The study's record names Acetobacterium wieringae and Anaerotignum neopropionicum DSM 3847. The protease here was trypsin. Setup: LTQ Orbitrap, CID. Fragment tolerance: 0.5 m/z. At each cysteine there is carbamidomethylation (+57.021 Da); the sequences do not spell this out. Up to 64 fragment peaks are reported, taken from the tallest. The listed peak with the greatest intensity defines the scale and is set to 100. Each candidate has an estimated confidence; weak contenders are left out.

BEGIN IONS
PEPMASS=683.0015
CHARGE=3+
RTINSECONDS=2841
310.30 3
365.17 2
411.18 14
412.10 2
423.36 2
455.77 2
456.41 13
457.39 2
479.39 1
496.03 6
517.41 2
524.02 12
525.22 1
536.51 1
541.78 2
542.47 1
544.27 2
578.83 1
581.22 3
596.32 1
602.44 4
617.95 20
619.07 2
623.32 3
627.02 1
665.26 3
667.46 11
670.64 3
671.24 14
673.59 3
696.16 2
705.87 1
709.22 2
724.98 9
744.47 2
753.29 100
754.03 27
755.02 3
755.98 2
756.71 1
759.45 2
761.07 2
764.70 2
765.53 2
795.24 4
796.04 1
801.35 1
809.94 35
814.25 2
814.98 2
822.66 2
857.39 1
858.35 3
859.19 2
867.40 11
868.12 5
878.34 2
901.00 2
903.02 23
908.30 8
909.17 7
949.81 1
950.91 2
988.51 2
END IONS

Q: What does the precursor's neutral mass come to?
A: 2045.983 Da, where the mass equals 3 times (m/z − 1.00728).

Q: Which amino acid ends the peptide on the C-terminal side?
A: R (arginine).

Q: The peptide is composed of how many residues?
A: It has 19 residues.

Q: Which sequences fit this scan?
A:
* ELADLGDVFVNDAFGTAHR | 0.99

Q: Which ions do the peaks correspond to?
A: 365.17: y3-H2O; 411.18: b4-H2O; 412.10: b4-H2O isotope; 544.27: y10²⁺; 581.22: b6-H2O; 617.95: y11²⁺; 667.46: y12²⁺; 671.24: y6-NH3 or b13-H2O²⁺; 724.98: y13²⁺; 753.29: y14²⁺; 754.03: b14²⁺; 809.94: y15²⁺; 867.40: y16²⁺; 903.02: y17²⁺; 988.51: y9

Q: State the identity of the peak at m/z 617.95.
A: The peak at m/z 617.95 is the ion y11²⁺, which here means the last 11 residues (FVNDAFGTAHR), charge 2+.

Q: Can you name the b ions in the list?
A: b14.

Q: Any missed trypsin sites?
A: No, none.

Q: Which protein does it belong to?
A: Phosphoglycerate kinase (pgk, A0ABY6HHH0, Acetobacterium wieringae), residues 136 to 154.